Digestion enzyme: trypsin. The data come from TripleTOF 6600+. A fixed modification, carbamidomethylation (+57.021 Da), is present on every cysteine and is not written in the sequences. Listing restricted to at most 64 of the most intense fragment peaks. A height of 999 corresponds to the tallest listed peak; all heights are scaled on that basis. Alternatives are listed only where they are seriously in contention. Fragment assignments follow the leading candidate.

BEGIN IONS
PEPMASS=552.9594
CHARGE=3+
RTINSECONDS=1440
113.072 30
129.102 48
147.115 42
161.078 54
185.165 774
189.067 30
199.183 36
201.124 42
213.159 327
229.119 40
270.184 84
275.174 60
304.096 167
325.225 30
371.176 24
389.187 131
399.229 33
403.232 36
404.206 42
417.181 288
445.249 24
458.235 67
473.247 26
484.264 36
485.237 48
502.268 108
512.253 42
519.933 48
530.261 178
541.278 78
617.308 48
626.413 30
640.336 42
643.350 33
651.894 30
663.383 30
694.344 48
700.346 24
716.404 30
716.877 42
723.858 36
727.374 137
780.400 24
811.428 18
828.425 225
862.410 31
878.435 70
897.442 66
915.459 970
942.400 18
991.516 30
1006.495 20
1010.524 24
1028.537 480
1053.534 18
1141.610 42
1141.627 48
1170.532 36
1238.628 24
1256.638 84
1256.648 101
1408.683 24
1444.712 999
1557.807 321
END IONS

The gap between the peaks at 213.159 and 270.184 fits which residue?
Here the gap is 57.025, a match for glycine (G) with its residue mass of 57.021.

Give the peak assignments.
147.115 is y(1) +K, 275.174 is y(3) +GA, 404.206 is y(4) +E, 541.278 is y(5) +H, 640.336 is y(6) +V, 727.374 is y(7) +S, 828.425 is y(8) +T, 915.459 is y(9) +S, 458.235 is y(9)++, 1028.537 is y(10) +I, 1141.627 is y(11) +L, 1256.648 is y(12) +D, 694.344 is y(13)++ +M, 1444.712 is y(14) +G, 1557.807 is y(15) +L, 213.159 is b(2) +VL, 270.184 is b(3) +G, 129.102 is y(1)-H2O, 201.124 is y(2)-NH3, 897.442 is y(9)-H2O, 1010.524 is y(10)-H2O, 1238.628 is y(12)-H2O, 811.428 is b(8)-H2O, 185.165 is a(2), 229.119 is internal DL, 304.096 is internal GMD, 417.181 is internal LGMD, 473.247 is internal MDLI

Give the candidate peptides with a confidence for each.
VLGMDLISTSVHEGAK - 0.99

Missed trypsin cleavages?
None.

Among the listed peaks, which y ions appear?
y1, y3, y4, y5, y6, y7, y8, y9, y10, y11, y12, y13, y14 and y15.

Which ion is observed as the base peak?
m/z 1444.712 is labelled y(14), which refers to the last 14 residues (GMDLISTSVHEGAK), charge 1+.